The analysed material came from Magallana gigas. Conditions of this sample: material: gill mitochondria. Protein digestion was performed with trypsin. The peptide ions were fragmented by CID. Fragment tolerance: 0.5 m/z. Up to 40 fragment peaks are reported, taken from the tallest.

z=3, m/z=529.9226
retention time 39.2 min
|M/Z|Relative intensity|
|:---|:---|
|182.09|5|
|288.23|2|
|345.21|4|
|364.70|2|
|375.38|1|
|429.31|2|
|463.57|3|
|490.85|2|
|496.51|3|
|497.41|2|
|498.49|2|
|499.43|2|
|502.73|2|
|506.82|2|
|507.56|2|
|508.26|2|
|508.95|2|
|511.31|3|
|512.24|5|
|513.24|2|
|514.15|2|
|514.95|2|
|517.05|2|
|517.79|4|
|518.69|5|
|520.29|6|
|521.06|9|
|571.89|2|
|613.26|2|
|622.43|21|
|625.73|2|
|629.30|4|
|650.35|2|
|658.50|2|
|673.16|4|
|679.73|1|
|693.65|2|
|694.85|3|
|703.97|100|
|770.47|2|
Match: RNPGGFVERETYY (very high)
Modified residues: none; Precursor mass error: -1.1 ppm; Share of listed intensity explained: 62%; Backbone bonds with an ion: 5 of 12; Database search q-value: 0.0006; Precursor neutral mass: 1586.746 Da; Residues the ladder does not order: R1-F6, V7-R9
Fragment assignments: b12(2+) at 703.97, b11(2+) at 622.43, y1 at 182.09, b6 at 629.30, y2 at 345.21, b12-H2O(2+) at 694.85, b9(2+) at 507.56, b10(2+) at 571.89